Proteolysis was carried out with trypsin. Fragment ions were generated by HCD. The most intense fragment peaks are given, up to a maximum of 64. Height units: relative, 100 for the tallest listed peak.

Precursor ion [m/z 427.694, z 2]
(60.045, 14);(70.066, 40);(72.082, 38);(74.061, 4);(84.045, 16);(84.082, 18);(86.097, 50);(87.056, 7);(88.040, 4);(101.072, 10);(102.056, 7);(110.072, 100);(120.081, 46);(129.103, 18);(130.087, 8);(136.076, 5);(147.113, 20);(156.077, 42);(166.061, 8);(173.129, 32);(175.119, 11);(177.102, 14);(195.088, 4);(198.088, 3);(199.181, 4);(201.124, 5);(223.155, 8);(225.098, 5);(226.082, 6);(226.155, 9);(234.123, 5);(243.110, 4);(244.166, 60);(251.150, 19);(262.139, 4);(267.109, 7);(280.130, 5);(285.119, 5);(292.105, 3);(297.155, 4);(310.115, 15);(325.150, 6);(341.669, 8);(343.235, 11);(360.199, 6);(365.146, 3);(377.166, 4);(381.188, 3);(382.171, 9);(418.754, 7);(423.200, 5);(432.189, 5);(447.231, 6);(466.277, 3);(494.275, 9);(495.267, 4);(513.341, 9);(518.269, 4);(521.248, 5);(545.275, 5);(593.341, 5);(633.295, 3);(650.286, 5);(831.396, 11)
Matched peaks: 156.077: y1 +H | 285.119: y2 +E | 432.189: y3 +F | 545.275: y4 +L | 341.669: y5^2+ +H | 310.115: b3 +DGH | 423.200: b4 +L | 267.109: y2-H2O | 292.105: b3-H2O | 88.040: a1 | 84.045: imm. E-H2O | 86.097: imm. L/I | 102.056: imm. E | 110.072: imm. H | 120.081: imm. F
Sequence: DGHLFEH [fair]